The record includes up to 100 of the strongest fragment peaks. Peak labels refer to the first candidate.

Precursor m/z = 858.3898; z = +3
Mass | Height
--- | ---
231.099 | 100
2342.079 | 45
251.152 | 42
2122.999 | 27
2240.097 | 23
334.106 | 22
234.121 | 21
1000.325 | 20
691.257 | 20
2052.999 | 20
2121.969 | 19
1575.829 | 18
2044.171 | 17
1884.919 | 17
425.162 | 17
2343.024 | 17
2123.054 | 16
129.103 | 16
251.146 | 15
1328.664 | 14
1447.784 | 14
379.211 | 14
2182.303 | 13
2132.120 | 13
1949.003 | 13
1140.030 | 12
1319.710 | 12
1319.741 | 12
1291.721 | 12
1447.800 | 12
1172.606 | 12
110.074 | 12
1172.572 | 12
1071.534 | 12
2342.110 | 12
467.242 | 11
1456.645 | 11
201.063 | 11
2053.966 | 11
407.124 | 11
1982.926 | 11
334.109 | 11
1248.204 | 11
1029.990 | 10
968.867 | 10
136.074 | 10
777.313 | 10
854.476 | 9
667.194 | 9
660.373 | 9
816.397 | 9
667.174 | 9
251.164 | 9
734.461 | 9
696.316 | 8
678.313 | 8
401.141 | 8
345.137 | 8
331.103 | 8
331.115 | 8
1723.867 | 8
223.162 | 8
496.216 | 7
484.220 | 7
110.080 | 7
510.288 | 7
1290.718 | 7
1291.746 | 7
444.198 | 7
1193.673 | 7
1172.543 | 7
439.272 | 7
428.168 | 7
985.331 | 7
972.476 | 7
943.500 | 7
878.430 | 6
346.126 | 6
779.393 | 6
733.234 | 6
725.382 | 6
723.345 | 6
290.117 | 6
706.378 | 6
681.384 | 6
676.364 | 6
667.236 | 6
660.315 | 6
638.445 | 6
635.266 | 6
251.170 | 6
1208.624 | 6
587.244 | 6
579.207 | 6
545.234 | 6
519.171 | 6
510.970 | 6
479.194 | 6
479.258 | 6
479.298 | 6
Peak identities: 110.074: immonium H | 231.099: y(2) | 251.152: b(2) | 290.117: SVC internal | 334.106: y(3) | 379.211: b(3) | 407.124: M[Oxidation]SGD internal | 496.216: HQTE internal | 660.373: b(12)²⁺ | 678.313: b(6)-H2O | 1291.721: a(12) | 1319.710: b(12) | 1447.784: b(13) | 1723.867: b(15) | 1982.926: b(18) | 2053.966: b(19) | 2122.999: b(20)-H2O | 2240.097: b(21) | 2343.024: b(22)
Rank 1: LHQTESPSRGLIQEM[Oxidation]SGDASVCPD
ID confidence: 0.90
Modifications: oxidation on M15
Formula: C104H169N31O41S2
Intensity explained: 31%
Organism: Homo sapiens
Measured neutral mass: 2572.148 Da

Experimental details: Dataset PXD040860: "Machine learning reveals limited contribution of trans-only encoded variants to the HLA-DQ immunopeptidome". Organism: Homo sapiens. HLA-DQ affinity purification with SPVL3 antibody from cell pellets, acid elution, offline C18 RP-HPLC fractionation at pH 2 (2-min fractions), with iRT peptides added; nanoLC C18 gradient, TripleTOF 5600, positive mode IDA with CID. The sample: run type: fraction series; strain: IHW09090; material: HLA-homozygous B lymphoblastoid cells; medium: RPMI with 15% fetal bovine serum and sodium pyruvate; extract: HLA-DQ-bound peptides (SPVL3 antibody affinity eluate); fraction: RP-HPLC fraction 22. Digestion protocol: none (no protease). Instrument used: TripleTOF 5600.